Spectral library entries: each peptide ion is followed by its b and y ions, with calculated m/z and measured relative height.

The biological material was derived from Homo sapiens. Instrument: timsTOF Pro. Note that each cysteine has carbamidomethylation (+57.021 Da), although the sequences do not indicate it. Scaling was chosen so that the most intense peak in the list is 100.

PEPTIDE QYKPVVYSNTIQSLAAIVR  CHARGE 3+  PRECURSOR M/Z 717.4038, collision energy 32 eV
458.309 27 y4
485.806 100 y9^2+
517.277 11 b4
529.346 32 y5
590.803 90 b10^2+
642.430 52 y6
715.414 24 b6
729.462 50 y7
857.520 68 y8
878.477 47 b7
970.604 44 y9
1071.652 46 y10
1180.600 25 b10
1293.684 30 b11

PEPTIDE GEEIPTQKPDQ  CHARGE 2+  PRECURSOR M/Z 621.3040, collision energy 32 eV
316.114 44 b3
487.251 29 y4
615.310 14 y5
716.357 49 y6
813.410 100 y7
926.494 28 y8

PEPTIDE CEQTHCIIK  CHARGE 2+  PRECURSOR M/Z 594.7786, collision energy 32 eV
260.197 47 y2
290.081 57 b2
373.281 47 y3
418.139 40 b3
519.187 42 b4
533.312 100 y4
656.246 33 b5
670.370 62 y5
771.418 34 y6
816.276 32 b6
899.477 44 y7
929.360 43 b7
1028.519 18 y8
1042.444 65 b8

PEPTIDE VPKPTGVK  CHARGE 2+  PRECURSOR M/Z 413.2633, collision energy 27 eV
303.203 39 y3
404.250 44 y4
501.303 100 y5
523.324 45 b5
580.345 28 b6
629.398 26 y6
679.414 30 b7
726.451 38 y7

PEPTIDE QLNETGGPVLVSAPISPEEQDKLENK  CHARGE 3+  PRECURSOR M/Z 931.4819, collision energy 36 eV
242.150 75 b2
485.235 82 b4
631.377 63 y5
643.305 45 b6
658.820 83 y11^2+
700.326 52 b7
746.404 35 y6
763.888 82 y13^2+
896.447 61 b9
948.999 57 y17^2+
1047.060 67 y19^2+
1104.081 61 y21^2+
1154.605 100 y22^2+
1229.601 54 y10
1276.148 97 y24^2+
1476.806 79 b15
1684.839 29 y15

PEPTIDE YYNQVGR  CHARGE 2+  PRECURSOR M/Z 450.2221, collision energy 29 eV
232.140 14 y2
327.134 14 b2
331.209 26 y3
459.267 36 y4
573.310 100 y5
736.374 54 y6

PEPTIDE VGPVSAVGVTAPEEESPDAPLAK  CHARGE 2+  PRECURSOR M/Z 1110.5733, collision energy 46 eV
353.218 52 b4
428.287 69 y4
440.250 43 b5
499.324 50 y5
511.287 56 b6
610.356 100 b7
667.377 43 b8
711.404 40 y7
766.446 65 b9
798.436 38 y8
867.493 60 b10
927.478 42 y9
938.531 77 b11
1282.616 50 y12
1353.653 28 y13
1454.701 37 y14
1610.791 31 y16

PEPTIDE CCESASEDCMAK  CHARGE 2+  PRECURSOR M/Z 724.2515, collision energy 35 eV
218.150 65 y2
321.069 51 b2
349.190 34 y3
450.111 51 b3
509.221 43 y4
537.143 66 b4
608.180 50 b5
624.248 55 y5
695.212 15 b6
753.291 63 y6
824.255 35 b7
840.323 73 y7
911.360 100 y8
998.392 97 y9
1099.312 13 b9
1127.434 30 y10
1287.465 42 y11

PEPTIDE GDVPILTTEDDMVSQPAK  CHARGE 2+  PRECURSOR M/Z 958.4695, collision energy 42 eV
369.177 68 b4
482.261 85 b5
530.293 67 y5
595.345 46 b6
696.393 55 b7
990.456 64 y9
1119.499 60 y10
1220.546 38 y11
1321.594 32 y12
1434.678 35 y13
1644.815 100 y15

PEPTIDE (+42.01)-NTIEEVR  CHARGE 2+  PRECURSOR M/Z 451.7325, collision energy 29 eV
258.108 39 b2
274.187 97 y2
371.193 73 b3
403.230 100 y3
532.273 79 y4

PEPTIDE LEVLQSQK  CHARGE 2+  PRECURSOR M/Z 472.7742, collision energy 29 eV
243.134 47 b2
275.171 32 y2
342.202 54 b3
362.203 47 y3
490.262 17 y4
603.346 23 y5
702.414 100 y6
831.457 42 y7

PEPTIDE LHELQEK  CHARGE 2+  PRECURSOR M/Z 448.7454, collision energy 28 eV
251.150 73 b2
380.193 100 b3
404.214 84 y3
493.277 88 b4
517.298 70 y4
621.336 43 b5
646.341 74 y5
783.400 91 y6